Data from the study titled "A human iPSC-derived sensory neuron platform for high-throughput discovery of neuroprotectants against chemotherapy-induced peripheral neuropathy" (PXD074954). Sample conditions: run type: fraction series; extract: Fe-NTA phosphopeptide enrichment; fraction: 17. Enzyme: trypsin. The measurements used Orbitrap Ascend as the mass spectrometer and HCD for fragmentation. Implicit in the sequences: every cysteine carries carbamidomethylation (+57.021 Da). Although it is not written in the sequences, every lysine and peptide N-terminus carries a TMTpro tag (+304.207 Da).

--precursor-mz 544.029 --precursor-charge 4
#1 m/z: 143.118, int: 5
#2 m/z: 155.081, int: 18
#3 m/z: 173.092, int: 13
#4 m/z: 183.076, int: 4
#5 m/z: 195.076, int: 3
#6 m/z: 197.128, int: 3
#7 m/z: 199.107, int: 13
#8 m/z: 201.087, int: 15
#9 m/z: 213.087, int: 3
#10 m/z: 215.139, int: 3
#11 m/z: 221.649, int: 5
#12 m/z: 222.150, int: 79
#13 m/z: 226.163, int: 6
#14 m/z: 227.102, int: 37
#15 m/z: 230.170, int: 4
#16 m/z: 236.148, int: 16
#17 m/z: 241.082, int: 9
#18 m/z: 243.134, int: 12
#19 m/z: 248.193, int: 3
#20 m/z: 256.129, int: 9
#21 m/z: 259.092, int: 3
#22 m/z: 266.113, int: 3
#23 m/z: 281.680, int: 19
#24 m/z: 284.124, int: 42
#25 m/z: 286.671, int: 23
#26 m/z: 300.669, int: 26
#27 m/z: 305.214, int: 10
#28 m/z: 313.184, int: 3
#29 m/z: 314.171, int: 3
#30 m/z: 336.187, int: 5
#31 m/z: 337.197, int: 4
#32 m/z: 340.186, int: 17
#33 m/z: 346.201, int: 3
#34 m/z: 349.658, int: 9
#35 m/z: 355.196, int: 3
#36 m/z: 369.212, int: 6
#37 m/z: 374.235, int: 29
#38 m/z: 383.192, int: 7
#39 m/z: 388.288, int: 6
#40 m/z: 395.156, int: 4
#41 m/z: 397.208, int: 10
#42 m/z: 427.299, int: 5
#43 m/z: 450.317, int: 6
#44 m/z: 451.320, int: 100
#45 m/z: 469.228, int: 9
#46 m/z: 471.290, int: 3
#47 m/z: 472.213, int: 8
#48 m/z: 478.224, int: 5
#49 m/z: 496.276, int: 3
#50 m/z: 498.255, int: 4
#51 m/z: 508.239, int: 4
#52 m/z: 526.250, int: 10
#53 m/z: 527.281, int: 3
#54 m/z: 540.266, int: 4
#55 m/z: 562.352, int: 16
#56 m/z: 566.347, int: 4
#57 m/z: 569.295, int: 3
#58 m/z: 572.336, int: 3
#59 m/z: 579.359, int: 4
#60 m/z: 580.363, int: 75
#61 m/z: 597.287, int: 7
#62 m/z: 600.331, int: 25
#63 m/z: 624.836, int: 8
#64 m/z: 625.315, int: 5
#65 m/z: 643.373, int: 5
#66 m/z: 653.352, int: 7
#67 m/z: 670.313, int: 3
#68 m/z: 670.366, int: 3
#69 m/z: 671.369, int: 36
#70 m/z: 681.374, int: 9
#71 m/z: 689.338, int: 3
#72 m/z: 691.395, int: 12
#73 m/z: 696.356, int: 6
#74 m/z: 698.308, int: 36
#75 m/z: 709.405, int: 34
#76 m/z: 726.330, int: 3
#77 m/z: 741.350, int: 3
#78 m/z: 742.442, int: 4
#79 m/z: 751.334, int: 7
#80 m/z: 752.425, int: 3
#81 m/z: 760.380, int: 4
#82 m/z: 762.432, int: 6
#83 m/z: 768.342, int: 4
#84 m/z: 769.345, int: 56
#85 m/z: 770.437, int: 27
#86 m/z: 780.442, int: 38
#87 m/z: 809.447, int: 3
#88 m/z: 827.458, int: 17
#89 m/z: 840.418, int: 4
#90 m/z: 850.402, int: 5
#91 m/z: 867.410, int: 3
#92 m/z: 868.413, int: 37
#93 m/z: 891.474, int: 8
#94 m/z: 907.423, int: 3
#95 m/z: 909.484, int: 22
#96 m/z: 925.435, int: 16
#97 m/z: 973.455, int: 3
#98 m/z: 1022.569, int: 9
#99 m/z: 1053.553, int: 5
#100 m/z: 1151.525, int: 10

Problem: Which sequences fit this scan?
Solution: S[Phospho]PEAVGPELEAEEK
How sure: 0.99
Next best: none

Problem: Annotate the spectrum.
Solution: 155.081 int GP, 173.092 int EA-CO, 183.076 int EA-H2O, 199.107 int PE-CO, 201.087 int EA, 215.139 int EL-CO, 226.163 y1 2+, 227.102 int PE, 241.082 int EE-H2O, 243.134 int EL, 259.092 int EE, 266.113 int GPE-H2O, 281.680 y2-H2O 2+, 284.124 int GPE, 305.214 cleaved tag, 314.171 int LEA, 340.186 int PEL, 346.201 y3-H2O 2+, 383.192 int VGPE, 397.208 int PEAV, 451.320 y1, 469.228 int PELE, 471.290 b2-H3PO4, 472.213 b1, 540.266 int PELEA, 562.352 y2-H2O, 580.363 y2, 600.331 b3-H3PO4, 624.836 y8 2+, 653.352 y9 2+, 670.313 a3, 671.369 b4-H3PO4, 691.395 y3-H2O, 698.308 b3, 709.405 y3, 741.350 a4, 751.334 b4-H2O, 762.432 y4-H2O, 769.345 b4, 770.437 b5-H3PO4, 780.442 y4, 827.458 b6-H3PO4, 840.418 a5, 850.402 b5-H2O, 868.413 b5, 891.474 y5-H2O, 907.423 b6-H2O, 909.484 y5, 925.435 b6, 1022.569 y6, 1053.553 b8-H3PO4, 1151.525 b8

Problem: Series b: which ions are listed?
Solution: b1, b3, b4, b5, b6 and b8.

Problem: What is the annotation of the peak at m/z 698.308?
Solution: Peak m/z 698.308 -> b3: the first 3 residues (SPE), charge 1+.

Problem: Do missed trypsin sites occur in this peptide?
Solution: No.